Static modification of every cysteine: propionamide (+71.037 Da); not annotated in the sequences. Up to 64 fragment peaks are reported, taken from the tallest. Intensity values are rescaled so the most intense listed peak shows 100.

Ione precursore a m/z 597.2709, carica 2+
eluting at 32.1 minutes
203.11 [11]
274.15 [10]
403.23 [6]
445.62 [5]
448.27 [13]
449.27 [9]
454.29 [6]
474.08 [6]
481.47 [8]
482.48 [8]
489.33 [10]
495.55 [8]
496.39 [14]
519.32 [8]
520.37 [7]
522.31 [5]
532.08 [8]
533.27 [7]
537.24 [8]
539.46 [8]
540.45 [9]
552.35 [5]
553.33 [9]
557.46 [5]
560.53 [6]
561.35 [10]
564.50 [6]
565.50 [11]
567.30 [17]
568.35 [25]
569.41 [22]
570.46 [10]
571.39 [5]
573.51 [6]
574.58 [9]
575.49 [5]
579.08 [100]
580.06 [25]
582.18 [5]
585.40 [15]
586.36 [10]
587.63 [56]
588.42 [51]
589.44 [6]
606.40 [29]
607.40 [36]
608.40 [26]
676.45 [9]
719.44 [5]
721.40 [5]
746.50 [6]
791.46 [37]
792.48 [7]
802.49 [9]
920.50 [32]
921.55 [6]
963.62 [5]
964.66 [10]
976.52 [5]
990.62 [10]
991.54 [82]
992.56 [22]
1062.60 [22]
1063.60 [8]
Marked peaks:
ion	m/z
b2	203.11
b3	274.15
b4	403.23
y4	448.27
y9^2	496.39
y10^2	532.08
y5	561.35
y6	676.45
b7	746.50
y7	791.46
y7+i	792.48
y8	920.50
y8+i	921.55
b9	976.52
y9	991.54
y9+i	992.56
y10	1062.60
y10+i	1063.60
Assignment: MAAEDDITEAK, 0.99
PTMs: none; Molecular formula: C48H80N12O21S; Precursor error: -0.8 ppm; Intensity explained: 32%; Bond coverage: 8 of 10; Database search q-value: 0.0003; Source protein: Multiprotein-complex assembly TPR repeat-containing protein (CD630_21230, Q185R2); Residues: 299-309; Organism: Clostridioides difficile; Precursor neutral mass: 1192.527 Da; Stretches of unproven order: T8-E9, A10-K11

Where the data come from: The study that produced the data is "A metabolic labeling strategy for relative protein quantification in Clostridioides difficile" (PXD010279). Sample species: Clostridioides difficile 630. Conditions of this sample: strain: 630Δerm; material: cells; extract: cytosolic protein fraction; medium: brain heart infusion (BHI) complex medium; time: late exponential phase; internal standard: 15N-labelled cells grown on 15N-CDCM. Digestion was done with trypsin. Which instrument and fragmentation? LTQ Orbitrap Velos and CID. Fragment masses are of low resolution, good to about 0.5 m/z.